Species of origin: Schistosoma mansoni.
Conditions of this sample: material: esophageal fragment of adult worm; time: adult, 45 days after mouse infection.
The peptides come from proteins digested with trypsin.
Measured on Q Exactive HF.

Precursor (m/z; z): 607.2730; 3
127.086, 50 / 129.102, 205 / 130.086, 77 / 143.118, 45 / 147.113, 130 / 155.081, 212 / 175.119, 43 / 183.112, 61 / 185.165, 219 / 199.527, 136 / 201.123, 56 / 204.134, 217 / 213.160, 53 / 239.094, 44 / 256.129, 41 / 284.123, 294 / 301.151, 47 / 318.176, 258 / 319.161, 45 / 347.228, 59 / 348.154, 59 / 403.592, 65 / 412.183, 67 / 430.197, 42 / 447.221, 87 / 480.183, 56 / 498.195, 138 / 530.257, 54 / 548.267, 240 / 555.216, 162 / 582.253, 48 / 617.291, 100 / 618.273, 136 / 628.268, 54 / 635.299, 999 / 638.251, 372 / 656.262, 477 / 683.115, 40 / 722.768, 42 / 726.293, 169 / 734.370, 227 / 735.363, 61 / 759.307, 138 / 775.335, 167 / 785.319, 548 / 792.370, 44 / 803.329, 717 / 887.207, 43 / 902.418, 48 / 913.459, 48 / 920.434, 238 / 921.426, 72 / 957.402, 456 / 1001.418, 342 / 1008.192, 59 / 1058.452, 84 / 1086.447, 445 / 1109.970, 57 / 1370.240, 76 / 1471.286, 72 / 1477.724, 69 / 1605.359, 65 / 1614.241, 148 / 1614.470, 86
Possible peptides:
1) (+57.02)-DSTHGTFPGEVSTENGK, probability 70%
2) anything else, probability 30%
Peaks accounted for: y1 (147.113) | y2 (204.134) | y3 (318.176) | y4 (447.221) | y5 (548.267) | y6 (635.299) | y7 (734.370) | y9 (920.434) | b4 (498.195) | b5 (555.216) | b6 (656.262) | b7 (803.329) | b9 (957.402) | b10 (1086.447) | y1-H2O (129.102) | y1-NH3 (130.086) | y3-NH3 (301.151) | y4-NH3 (430.197) | y5-H2O (530.257) | y6-H2O (617.291) | y6-NH3 (618.273) | y9-H2O (902.418) | b4-H2O (480.183) | b6-H2O (638.251) | b7-H2O (785.319) | a6 (628.268) | a7 (775.335) | a10 (1058.452) | PG-CO internal (127.086) | PG internal (155.081) | PGE internal (284.123)